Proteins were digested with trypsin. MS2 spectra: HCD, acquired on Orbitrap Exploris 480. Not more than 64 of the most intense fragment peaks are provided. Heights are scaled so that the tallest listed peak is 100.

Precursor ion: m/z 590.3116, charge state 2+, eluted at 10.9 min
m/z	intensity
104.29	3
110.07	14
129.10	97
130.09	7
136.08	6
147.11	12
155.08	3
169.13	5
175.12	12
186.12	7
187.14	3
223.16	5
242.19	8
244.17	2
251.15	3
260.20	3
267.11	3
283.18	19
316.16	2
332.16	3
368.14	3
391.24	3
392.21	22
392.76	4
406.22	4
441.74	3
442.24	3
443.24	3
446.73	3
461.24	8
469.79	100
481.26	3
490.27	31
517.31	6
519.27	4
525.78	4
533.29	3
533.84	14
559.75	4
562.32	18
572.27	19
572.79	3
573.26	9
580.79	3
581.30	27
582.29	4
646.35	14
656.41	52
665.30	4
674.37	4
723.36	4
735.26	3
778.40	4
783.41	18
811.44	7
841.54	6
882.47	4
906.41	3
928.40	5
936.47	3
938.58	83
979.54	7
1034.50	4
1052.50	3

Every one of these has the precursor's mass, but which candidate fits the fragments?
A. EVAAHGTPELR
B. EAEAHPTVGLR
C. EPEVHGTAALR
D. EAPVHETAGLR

The answer is D. b and y ions with a match: 2 for A, 4 for B, 2 for C and 11 for D.

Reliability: 0.99
Identified fragments: imm. H at 110.07, y1 at 175.12, b6^2 at 332.16, y7^2 at 392.21, y8^2 at 441.74, y8^2 M+1 at 442.24, y9-18^2 at 481.26, y9^2 at 490.27, y5 at 517.31, y10^2 at 525.78, precursor-18^2 at 581.30, y6 at 646.35, y7 at 783.41, y8 at 882.47, y9 at 979.54